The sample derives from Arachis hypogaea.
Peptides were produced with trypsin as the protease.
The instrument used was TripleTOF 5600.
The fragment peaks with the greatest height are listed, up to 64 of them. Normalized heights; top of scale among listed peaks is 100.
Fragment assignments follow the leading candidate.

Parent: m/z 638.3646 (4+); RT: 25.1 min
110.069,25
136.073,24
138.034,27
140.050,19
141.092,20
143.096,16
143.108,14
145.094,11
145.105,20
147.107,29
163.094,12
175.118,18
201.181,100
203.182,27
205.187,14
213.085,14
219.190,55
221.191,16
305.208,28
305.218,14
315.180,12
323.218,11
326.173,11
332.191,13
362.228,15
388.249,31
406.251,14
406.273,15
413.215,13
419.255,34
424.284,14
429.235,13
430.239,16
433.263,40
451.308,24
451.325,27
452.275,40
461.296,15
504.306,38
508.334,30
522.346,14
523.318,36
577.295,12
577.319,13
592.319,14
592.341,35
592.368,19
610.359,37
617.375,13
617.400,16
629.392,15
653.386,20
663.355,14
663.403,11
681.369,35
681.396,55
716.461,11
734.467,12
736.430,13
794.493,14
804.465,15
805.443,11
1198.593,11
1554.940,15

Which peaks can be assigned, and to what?
y1+ +K(itraq8) = 451.325 | y2+ +G = 508.334 | y8++ = 734.467 | y9+ +S = 1554.940 | b1+ +(itraq8)-F = 452.275 | b2+ +A = 523.318 | b3+ +S = 610.359 | b4+ +A = 681.396 | b5+ +I = 794.493 | b3-H2O+ = 592.341 | a1+ = 424.284 | intact tag = 305.218

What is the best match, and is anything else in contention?
(itraq8)-FASAISDSGEIK(itraq8)VEGK(itraq8), probability 99%

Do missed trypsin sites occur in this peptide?
Yes, 1; the enzyme did not cut after K12.